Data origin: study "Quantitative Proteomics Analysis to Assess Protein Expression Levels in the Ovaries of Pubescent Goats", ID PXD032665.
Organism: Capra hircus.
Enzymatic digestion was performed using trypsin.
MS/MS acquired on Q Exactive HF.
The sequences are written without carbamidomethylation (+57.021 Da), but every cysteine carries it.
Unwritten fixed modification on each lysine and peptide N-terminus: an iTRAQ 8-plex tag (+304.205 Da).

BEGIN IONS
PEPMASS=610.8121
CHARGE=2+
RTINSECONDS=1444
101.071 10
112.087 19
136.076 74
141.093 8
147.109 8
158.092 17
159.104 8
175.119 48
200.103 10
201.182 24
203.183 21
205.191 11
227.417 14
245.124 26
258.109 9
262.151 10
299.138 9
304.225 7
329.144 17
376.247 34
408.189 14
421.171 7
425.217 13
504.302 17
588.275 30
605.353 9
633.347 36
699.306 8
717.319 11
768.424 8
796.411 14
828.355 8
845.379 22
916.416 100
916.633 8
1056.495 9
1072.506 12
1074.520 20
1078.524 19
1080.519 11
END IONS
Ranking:
  AQEYYSR - secure, 99%
Modifications: only the fixed ones; Precursor mass error: -3.6 ppm; Backbone bonds with an ion: 6 of 6; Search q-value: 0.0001; Source protein: FYVE and coiled-coil domain-containing protein 1 (FYCO1, A0A452DX71); Species: Capra hircus; Observed mass: 1219.610 Da; Order not fixed by the main ion series: none
Peak assignments:
- Q immonium, 101.07
- R-NH3 immonium, 112.09
- Y immonium, 136.08
- y1-NH3, 158.09
- y1, 175.12
- y2-NH3, 245.12
- int QE, 258.11
- y2, 262.15
- b1, 376.25
- y3-NH3, 408.19
- int QEY, 421.17
- y3, 425.22
- b2, 504.30
- y4, 588.28
- a3, 605.35
- b3, 633.35
- y5-H2O, 699.31
- y5, 717.32
- b4, 796.41
- y6-NH3, 828.36
- y6, 845.38